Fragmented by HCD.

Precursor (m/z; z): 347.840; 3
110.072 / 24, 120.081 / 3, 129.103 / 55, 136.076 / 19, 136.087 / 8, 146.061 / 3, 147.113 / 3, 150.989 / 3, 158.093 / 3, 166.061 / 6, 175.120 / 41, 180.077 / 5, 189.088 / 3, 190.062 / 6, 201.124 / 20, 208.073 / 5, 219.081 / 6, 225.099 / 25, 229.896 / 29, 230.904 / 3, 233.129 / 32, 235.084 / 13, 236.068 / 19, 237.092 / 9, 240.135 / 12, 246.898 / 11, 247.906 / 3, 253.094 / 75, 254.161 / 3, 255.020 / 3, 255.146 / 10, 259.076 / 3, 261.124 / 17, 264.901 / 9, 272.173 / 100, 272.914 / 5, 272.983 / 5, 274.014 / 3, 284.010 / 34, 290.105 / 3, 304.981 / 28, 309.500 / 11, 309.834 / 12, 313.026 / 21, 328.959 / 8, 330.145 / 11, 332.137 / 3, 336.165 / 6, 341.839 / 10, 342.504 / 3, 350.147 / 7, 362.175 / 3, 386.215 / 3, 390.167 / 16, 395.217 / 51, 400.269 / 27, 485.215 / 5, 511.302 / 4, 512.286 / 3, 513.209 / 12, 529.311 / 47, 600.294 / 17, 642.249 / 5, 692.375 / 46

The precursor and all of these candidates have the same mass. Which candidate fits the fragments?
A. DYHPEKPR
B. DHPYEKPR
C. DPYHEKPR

Candidate B. Matched b and y ion counts: 6 for A, 10 for B and 6 for C.

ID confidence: good
Explained peaks: y2+ = 272.17, b2+ = 253.09, y6++ = 395.22, y4+ = 529.31, y5+ = 692.38, y1+ = 175.12, internal PY-CO = 233.13, y3+ = 400.27, a2+ = 225.10, imm. H = 110.07, imm. Y = 136.08, internal PY = 261.12, internal PYE = 390.17, b2-H2O+ = 235.08, b4+ = 513.21, y7+++ isotope = 309.83, y7+++ = 309.50, precursor-H2O+++ = 341.84, y2-NH3+ = 255.15, b3+ = 350.15, a4+ = 485.22, b5+ = 642.25, y4-H2O+ = 511.30, b3-H2O+ = 332.14, y4-NH3+ = 512.29, y1-NH3+ = 158.09, y2-H2O+ = 254.16, y6-H2O++ = 386.22